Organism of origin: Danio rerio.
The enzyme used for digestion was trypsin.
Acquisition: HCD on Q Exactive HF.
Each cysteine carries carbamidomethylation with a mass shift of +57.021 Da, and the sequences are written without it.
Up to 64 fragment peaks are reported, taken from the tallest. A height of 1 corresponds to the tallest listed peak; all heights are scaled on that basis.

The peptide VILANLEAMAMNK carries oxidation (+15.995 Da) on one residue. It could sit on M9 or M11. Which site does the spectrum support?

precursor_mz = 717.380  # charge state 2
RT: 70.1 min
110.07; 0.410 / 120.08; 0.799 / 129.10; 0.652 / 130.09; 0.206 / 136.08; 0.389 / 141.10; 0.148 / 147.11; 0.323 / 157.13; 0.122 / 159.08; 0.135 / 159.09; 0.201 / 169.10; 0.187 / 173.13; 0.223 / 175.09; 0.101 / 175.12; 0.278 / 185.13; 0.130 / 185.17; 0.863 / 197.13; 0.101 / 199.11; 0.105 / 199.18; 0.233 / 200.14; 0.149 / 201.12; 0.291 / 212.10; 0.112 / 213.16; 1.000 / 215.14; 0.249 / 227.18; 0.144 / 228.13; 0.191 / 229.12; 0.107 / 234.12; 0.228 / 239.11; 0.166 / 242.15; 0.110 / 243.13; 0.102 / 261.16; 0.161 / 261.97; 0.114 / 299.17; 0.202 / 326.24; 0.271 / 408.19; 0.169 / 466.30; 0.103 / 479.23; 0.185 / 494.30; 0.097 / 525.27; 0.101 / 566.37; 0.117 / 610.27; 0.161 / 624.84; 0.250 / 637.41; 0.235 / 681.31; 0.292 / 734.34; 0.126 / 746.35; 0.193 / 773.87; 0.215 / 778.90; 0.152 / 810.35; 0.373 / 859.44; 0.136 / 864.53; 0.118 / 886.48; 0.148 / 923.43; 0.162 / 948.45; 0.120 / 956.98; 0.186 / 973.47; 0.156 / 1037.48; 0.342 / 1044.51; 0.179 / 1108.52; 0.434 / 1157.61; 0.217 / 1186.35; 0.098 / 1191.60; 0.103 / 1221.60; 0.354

M11 carries the modification: VILANLEAMAM[+15.9949]NK. A modification at M11 accounts for y3 at 408.19 and y4 at 479.23, whereas one at M9 does not.

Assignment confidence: firm
Peak annotations: y1 147.11 | y2 261.16 | y3 408.19 | y4 479.23 | y5 610.27 | y6 681.31 | y7 810.35 | y8 923.43 | y9 1037.48 | y10 1108.52 | y11 1221.60 | b2 213.16 | b3 326.24 | y1-H2O 129.10 | y1-NH3 130.09 | y7-CH4SO 746.35 | y8-CH4SO 859.44 | y9-CH4SO 973.47 | y10-CH4SO 1044.51 | y11-CH4SO 1157.61 | b5-NH3 494.30 | a2 185.17 | LAN internal 299.17